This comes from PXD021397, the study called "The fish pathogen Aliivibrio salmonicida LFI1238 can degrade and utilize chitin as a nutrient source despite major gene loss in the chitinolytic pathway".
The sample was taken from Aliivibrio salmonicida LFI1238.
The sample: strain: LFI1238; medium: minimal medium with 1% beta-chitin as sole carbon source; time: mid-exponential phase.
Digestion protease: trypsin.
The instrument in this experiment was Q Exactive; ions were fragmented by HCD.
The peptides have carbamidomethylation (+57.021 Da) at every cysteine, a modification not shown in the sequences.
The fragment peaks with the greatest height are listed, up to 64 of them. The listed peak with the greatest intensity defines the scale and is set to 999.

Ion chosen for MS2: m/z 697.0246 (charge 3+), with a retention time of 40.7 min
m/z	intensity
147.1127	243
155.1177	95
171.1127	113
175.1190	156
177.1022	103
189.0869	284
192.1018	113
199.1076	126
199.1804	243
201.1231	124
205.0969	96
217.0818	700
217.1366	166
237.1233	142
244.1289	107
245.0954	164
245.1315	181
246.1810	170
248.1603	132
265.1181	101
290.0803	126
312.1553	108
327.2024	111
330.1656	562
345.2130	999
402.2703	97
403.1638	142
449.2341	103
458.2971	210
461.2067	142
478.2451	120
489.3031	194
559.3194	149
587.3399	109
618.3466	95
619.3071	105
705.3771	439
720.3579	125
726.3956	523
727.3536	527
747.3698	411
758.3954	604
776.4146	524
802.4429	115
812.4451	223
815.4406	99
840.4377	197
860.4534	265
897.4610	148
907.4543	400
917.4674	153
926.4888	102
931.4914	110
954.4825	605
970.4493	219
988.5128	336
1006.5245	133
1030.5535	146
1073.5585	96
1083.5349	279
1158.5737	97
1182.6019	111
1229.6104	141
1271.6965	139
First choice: RPEVMGGIGGFGALCELPTK
ID confidence: confident, 99%
Modified residues: only the fixed ones; Molecular formula: C91H149N25O27S2; Error: +1.1 ppm; Share of listed intensity explained: 39%; Backbone bonds with an ion: 13 of 19; Protein match: Phosphoribosylformylglycinamidine cyclo-ligase (purM, B6EJU3); Position in protein: 36-55; Measured neutral mass: 2088.052 Da; Order taken from the database: R1-G7
Ion assignments: y_1 = 147.1127, y_2 = 248.1603, y_3-H2O = 327.2024, y_3 = 345.2130, internal LCE = 403.1638, b_9++ = 449.2341, y_4 = 458.2971, y_5 = 587.3399, b_7 = 727.3536, y_6 = 747.3698, a_8 = 812.4451, b_8 = 840.4377, y_7 = 860.4534, b_9 = 897.4610, a_10 = 926.4888, y_8 = 931.4914, b_10 = 954.4825, y_9 = 988.5128, b_11-H2O = 1083.5349, b_12 = 1158.5737, b_13 = 1229.6104